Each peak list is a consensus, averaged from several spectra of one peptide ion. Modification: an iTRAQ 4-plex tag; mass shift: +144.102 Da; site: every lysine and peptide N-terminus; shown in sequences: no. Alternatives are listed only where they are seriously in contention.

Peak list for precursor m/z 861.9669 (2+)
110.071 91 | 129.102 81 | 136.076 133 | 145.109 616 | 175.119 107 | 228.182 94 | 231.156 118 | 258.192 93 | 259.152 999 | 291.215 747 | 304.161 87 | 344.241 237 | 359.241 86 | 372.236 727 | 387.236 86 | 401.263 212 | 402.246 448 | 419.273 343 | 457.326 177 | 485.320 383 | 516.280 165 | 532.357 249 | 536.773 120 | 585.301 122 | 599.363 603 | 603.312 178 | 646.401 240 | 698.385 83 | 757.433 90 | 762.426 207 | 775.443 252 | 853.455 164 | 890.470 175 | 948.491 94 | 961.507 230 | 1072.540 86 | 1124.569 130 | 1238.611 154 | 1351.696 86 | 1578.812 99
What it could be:
* NILNYADENIQK, probability 99%
Modified residues: only the fixed ones | Chemical formula: C70[13C]6H123N19[15N]2O24 | Monoisotopic mass: 1721.9192 Da | Explained intensity: 83% | Residues the ladder does not order: none
Assignments: 259.152 b1+; 291.215 y1+; 372.236 b2+; 145.109 cleaved tag; 599.363 b4+; 402.246 y2-NH3+; 485.320 b3+; 419.273 y2+; 775.443 y5+; 532.357 y3+; 646.401 y4+; 344.241 a2+; 961.507 y7+; 401.263 y2-H2O+; 762.426 b5+; 457.326 a3+; 890.470 y6+; 853.455 precursor-NH3++; 1238.611 y9+; 136.076 Y immonium; 1124.569 y8+; 231.156 a1+; 948.491 b7+; 757.433 y5-H2O+; 1351.696 y10+

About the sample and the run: The specimen is from Plasmodium falciparum. Fragmentation: HCD.